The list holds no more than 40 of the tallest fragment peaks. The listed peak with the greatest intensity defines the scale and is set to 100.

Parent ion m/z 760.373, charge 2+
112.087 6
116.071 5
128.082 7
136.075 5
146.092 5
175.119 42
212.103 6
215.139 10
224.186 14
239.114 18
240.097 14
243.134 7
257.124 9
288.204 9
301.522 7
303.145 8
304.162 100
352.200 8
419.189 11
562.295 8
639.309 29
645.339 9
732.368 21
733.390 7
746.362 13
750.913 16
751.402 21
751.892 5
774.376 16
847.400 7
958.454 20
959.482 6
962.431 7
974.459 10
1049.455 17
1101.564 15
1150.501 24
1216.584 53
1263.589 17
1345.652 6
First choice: LEYRPDLVDDER (99%)
Elemental formula: C65H102N18O24
Monoisotopic mass: 1518.7314 Da
Bond coverage: 6 of 11
Stretches of unproven order: L1-E2, Y3-R4, P5-D6, L7-D9
Peaks accounted for:
112.087 6 imm. R-NH3
116.071 5 unknown
128.082 7 unknown
136.075 5 imm. Y
146.092 5 unknown
175.119 42 y1
212.103 6 unknown
215.139 10 a2
224.186 14 unknown
239.114 18 unknown
240.097 14 unknown
243.134 7 b2
257.124 9 unknown
288.204 9 unknown
301.522 7 unknown
303.145 8 unknown
304.162 100 y2
352.200 8 unknown
419.189 11 y3
562.295 8 b4
639.309 29 y10²⁺
645.339 9 unknown
732.368 21 unknown
733.390 7 unknown
746.362 13 y6
750.913 16 unknown
751.402 21 unknown
751.892 5 unknown
774.376 16 b6
847.400 7 unknown
958.454 20 y8
959.482 6 unknown
962.431 7 unknown
974.459 10 unknown
1049.455 17 unknown
1101.564 15 b9
1150.501 24 unknown
1216.584 53 b10
1263.589 17 unknown
1345.652 6 unknown
Likely co-fragmented peptide: QQITSDDSPMEIR/2 at m/z 760.36, with b2 257.12, y2 288.20, y5 645.34, y6 732.37, y7 847.40, y8 962.43, y9 1049.46, y10 1150.50, y11 1263.59

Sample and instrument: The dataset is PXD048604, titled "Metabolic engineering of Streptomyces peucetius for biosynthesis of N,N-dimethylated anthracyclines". Source species: Streptomyces peucetius subsp. caesius. Protein cleavage by trypsin. The peptide ions were fragmented by HCD; the mass spectrometer was Q Exactive HF.